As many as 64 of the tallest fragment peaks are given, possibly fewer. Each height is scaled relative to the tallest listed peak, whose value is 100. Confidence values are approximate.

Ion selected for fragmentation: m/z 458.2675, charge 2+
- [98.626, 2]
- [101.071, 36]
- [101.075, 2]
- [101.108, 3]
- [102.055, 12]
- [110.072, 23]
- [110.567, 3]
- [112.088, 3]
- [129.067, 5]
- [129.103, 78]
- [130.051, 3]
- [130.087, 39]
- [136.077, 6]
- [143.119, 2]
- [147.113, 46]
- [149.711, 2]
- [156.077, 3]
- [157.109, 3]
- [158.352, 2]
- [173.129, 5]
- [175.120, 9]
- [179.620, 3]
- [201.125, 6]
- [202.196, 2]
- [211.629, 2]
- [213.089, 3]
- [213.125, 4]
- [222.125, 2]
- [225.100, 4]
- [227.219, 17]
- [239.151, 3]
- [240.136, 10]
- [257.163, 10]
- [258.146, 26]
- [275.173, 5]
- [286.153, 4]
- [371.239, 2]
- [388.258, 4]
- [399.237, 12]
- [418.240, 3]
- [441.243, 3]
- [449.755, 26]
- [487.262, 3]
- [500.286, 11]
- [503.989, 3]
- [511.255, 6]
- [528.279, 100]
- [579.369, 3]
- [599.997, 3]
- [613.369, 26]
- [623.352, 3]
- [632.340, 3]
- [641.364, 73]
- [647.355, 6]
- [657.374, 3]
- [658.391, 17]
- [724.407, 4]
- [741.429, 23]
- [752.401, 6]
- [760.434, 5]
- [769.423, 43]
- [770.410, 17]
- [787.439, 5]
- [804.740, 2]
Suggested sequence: RELELQK
Estimated probability: 95%
Mass error: +2.1 ppm; Backbone bonds with an ion: 5 of 6; Order not fixed by the main ion series: R1-E2
Ion assignments: 528.279 [b4] | 129.103 [y1-H2O] | 641.364 [b5] | 147.113 [y1] | 769.423 [b6] | 130.087 [y1-NH3] | 101.071 [imm Q] | 449.755 [parent-NH3^2] | 258.146 [y2-NH3] | 613.369 [a5] | 741.429 [a6] | 399.237 [b3] | 102.055 [imm E] | 500.286 [a4] | 257.163 [y2-H2O] | 752.401 [b6-NH3] | 511.255 [b4-NH3] | 275.173 [y2] | 388.258 [y3] | 286.153 [b2] | 101.108 [imm K] | 623.352 [b5-H2O] | 112.088 [imm R-NH3] | 371.239 [a3]

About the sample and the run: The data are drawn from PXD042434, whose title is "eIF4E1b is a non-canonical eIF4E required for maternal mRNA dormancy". Organism of origin: Danio rerio. Proteolysis was carried out with trypsin. These are HCD spectra.